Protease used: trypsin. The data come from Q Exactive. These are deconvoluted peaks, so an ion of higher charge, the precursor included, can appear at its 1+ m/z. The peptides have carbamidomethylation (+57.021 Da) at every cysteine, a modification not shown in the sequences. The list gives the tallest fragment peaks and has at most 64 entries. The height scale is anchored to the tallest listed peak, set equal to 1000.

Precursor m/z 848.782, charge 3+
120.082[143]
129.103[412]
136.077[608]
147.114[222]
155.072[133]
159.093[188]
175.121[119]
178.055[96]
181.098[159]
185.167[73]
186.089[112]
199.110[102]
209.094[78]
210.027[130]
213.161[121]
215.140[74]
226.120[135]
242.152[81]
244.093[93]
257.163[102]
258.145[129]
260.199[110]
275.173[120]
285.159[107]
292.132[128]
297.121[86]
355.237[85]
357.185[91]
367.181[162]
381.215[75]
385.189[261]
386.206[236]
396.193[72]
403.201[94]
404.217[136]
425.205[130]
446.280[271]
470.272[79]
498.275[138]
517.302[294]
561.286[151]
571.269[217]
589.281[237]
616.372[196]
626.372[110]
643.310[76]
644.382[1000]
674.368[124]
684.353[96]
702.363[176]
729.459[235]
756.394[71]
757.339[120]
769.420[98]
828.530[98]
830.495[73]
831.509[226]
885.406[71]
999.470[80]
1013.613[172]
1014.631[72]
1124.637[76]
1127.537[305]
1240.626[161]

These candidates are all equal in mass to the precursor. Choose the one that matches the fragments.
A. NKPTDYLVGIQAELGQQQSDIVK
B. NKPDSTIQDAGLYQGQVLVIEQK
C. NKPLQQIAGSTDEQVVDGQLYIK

NKPDSTIQDAGLYQGQVLVIEQK, labeled B. Matches (b and y ions) = 1 for A, 12 for B and 2 for C.

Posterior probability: 0.99
Peak assignments: 129.103: y1-H2O+, 136.077: Y immonium, 147.114: y1+, 226.120: b2-NH3+, 242.152: internal-AGL, 244.093: internal-DAG, 257.163: y2-H2O+, 258.145: y2-NH3+, 275.173: y2+, 285.159: internal-GQV, 386.206: y3-H2O+, 404.217: y3+, 517.302: y4+, 616.372: y5+, 643.310: b6+, 729.459: y6+, 756.394: b7+, 828.530: y7+, 1013.613: y9+, 1124.637: y10-NH3+, 1127.537: b11+, 1240.626: b12+